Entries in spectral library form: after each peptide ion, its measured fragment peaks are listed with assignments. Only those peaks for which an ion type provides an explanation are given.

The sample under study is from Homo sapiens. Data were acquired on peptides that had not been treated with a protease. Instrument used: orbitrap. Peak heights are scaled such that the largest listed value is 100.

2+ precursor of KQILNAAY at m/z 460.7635
84.081	29	Imm-K-NH3
86.097	25	Imm-L/I
87.056	5	Imm-N
136.075	68	Imm-Y
182.081	100	y(1)
253.118	11	y(2)
257.123	4	int. NAA
370.246	6	b(3)
483.324	8	b(4)
551.275	6	y(5)
580.345	17	b(5)-NH3
597.374	30	b(5)
651.382	18	b(6)-NH3
668.408	49	b(6)
722.416	6	b(7)-NH3
739.445	16	b(7)
Confidence: firm

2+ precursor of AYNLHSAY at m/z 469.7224
86.097	10	Imm-L/I
87.056	3	Imm-N
110.072	17	Imm-H
136.075	100	Imm-Y
182.081	16	y(1)
207.112	63	a(2)
225.098	9	int. HS
235.107	8	b(2)
251.149	5	int. LH
296.135	2	int. HSA
338.183	2	int. LHS
349.152	3	b(3)
365.192	17	int. NLH
434.208	4	y(7)(2+)
452.226	10	int. NLHS
459.198	7	y(4)-H2O
477.207	15	y(4)
572.286	3	y(5)-H2O
590.295	3	y(5)
599.286	6	b(5)
668.309	3	b(6)-H2O
669.300	2	b(6)-NH3
686.323	8	b(6)
704.335	12	y(6)
867.400	2	y(7)
Confidence: firm

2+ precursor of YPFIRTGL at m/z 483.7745
70.066	48	Imm-P
74.060	3	Imm-T
86.097	28	Imm-L/I
120.081	35	Imm-F
132.102	7	y(1)
136.075	52	Imm-Y
189.123	2	y(2)
217.133	12	int. PF-CO
233.128	10	a(2)
245.128	7	int. PF
261.125	3	b(2)
446.270	8	y(4)
559.355	32	y(5)
706.424	65	y(6)
803.474	100	y(7)
Confidence: firm

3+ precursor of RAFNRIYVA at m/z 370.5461
86.097	27	Imm-L/I
112.087	1	Imm-R-NH3
120.081	9	Imm-F
136.076	40	Imm-Y
179.103	34	b(3)-H2O(2+)
189.124	3	y(2)
228.146	2	b(2)
314.669	1	b(5)-NH3(2+)
375.214	1	b(3)
379.726	29	b(6)(2+)
452.739	2	b(7)-NH3(2+)
489.255	2	b(4)
628.326	2	b(5)-NH3
645.356	77	b(5)
741.411	3	b(6)-NH3
893.508	100	a(7)
904.484	1	b(7)-NH3
921.503	83	b(7)
992.577	95	a(8)
1020.571	8	b(8)
1109.616	6	p
Confidence: firm

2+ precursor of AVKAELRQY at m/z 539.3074
84.044	2	Imm-E-H2O
84.081	27	Imm-K-NH3
86.097	18	Imm-L/I
102.055	1	Imm-E
136.076	11	Imm-Y
143.118	32	a(2)
171.112	7	b(2)
182.081	5	y(1)
228.170	4	int. VK
299.209	1	b(3)
352.235	2	b(4)-H2O
370.244	5	b(4)
466.238	4	y(3)
579.323	24	y(4)
708.365	32	y(5)
779.404	100	y(6)
890.470	17	y(7)-NH3
907.501	100	y(7)
1006.567	5	y(8)
1077.597	31	p
Confidence: firm

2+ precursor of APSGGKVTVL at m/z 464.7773
70.066	100	Imm-P
72.081	53	Imm-V
74.060	29	Imm-T
84.081	20	Imm-K-NH3
86.097	65	Imm-L/I
132.102	37	y(1)
141.102	52	a(2)
157.097	9	int. PS-CO
169.097	35	b(2)
173.129	6	int. VT-CO
185.091	11	int. PS
186.123	4	int. GK
201.124	7	int. VT
231.170	11	y(2)
256.128	6	b(3)
330.177	7	int. SGGK
427.228	5	int. PSGGK
526.294	5	int. PSGGKV
597.332	4	b(7)
673.419	12	y(7)
698.388	10	b(8)
760.454	34	y(8)
857.502	83	y(9)
Confidence: firm